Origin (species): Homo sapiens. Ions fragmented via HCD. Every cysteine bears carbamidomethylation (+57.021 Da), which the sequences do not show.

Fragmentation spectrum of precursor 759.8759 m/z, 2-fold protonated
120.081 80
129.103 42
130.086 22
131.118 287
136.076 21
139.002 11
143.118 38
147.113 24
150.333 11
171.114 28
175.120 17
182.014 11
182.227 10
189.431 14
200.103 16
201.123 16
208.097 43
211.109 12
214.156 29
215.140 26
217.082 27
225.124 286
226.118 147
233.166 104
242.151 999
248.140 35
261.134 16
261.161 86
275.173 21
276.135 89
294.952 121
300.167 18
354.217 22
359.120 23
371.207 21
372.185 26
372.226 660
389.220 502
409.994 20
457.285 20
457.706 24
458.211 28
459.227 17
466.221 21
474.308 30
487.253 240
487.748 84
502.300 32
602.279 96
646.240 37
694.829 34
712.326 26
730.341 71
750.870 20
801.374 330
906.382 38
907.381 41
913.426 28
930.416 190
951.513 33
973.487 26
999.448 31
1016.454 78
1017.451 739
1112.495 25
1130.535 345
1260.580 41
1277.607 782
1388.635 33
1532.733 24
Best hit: IQFLSEAQDDPQK (confidence 99%)
Modified residues: none | Elemental formula: C66H103N17O24 | Error: +0.7 ppm | Share of listed intensity explained: 83% | Species: Homo sapiens | Order not shown by the fragments: I1-Q2
Identified fragments:
| m/z | ion |
|---|---|
| 120.081 | F immonium |
| 129.103 | y1-H2O+ |
| 130.086 | y1-NH3+ |
| 147.113 | y1+ |
| 200.103 | int AQ |
| 201.123 | int LS |
| 214.156 | a2+ |
| 217.082 | int SE |
| 225.124 | b2-NH3+ |
| 226.118 | int PQ |
| 233.166 | int FL-CO |
| 242.151 | b2+ |
| 248.140 | int QF-CO |
| 261.161 | int FL |
| 275.173 | y2+ |
| 276.135 | int QF |
| 354.217 | y3-H2O+ |
| 359.120 | int QDD |
| 371.207 | b3-H2O+ |
| 372.226 | y3+ |
| 389.220 | b3+ |
| 474.308 | a4+ |
| 487.253 | y4+ |
| 502.300 | b4+ |
| 602.279 | y5+ |
| 694.829 | y12-NH3++ |
| 712.326 | y6-H2O+ |
| 730.341 | y6+ |
| 750.870 | precursor-H2O++ |
| 801.374 | y7+ |
| 930.416 | y8+ |
| 999.448 | y9-H2O+ |
| 1017.451 | y9+ |
| 1130.535 | y10+ |
| 1260.580 | y11-NH3+ |
| 1277.607 | y11+ |
| 1388.635 | y12-NH3+ |